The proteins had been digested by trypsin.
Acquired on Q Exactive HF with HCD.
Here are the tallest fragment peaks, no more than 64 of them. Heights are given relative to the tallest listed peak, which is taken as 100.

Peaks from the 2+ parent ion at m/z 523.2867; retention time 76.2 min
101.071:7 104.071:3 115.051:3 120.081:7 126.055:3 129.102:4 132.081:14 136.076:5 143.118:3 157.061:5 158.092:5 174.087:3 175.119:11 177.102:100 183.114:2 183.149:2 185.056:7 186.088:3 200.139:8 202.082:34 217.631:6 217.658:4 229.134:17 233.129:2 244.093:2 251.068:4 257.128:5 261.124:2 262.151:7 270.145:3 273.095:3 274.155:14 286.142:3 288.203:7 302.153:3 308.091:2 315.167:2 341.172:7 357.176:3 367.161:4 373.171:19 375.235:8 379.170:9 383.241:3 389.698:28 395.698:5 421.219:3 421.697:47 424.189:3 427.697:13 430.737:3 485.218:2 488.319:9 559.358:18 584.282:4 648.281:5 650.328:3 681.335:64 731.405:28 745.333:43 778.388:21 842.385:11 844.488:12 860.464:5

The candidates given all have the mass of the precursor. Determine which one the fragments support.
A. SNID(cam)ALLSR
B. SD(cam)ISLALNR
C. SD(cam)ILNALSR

Pick A, SNID(cam)ALLSR.

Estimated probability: 90%
Fragment annotation: 158.09 y1-NH3+; 174.09 a2+; 175.12 y1+; 185.06 b2-NH3+; 202.08 b2+; 262.15 y2+; 315.17 b3+; 357.18 int. ID(cam)A; 375.24 y3+; 488.32 y4+; 559.36 y5+; 731.41 y6+; 844.49 y7+